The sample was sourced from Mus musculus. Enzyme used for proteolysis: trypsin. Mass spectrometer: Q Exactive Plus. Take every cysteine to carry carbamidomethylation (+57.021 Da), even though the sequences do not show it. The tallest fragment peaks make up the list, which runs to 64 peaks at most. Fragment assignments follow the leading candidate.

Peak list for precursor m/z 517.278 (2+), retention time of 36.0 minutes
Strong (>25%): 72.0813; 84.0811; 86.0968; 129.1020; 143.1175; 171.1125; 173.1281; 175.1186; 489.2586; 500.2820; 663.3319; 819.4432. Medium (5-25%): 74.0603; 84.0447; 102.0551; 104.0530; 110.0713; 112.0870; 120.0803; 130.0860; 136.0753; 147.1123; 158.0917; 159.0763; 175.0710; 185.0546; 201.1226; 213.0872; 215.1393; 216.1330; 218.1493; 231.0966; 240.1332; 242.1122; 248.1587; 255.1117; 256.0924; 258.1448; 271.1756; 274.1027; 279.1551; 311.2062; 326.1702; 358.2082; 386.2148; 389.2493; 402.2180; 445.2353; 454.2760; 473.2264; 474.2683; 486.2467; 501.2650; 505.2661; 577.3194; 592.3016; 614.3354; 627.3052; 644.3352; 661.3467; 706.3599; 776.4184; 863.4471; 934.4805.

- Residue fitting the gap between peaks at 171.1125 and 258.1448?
  Taking the difference yields 87.0323, in agreement with serine (S), residue mass 87.0320.

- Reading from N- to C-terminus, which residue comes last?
  Lysine, i.e. K.

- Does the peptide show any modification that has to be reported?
  No, there is none to report.

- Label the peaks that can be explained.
  147.1123 → y1+ +K
218.1493 → y2+ +A
505.2661 → y5+ +TAD
663.3319 → y7+ +GT
776.4184 → y8+ +L
863.4471 → y9+ +S
934.4805 → y10+ +A
171.1125 → b2+ +VA
258.1448 → b3+ +S
129.1020 → y1-H2O+
130.0860 → y1-NH3+
201.1226 → y2-NH3+
240.1332 → b3-H2O+
143.1175 → a2+
72.0813 → immonium V
74.0603 → immonium T
84.0811 → immonium K-NH3
86.0968 → immonium L/I

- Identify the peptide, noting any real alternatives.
    VASLGTTADAK (99%)

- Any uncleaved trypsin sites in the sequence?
  None.

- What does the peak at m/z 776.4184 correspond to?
  m/z 776.4184 represents y8+, namely the last 8 residues (LGTTADAK), charge 1+.

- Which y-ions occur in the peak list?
  y1, y2, y5, y7, y8, y9 and y10.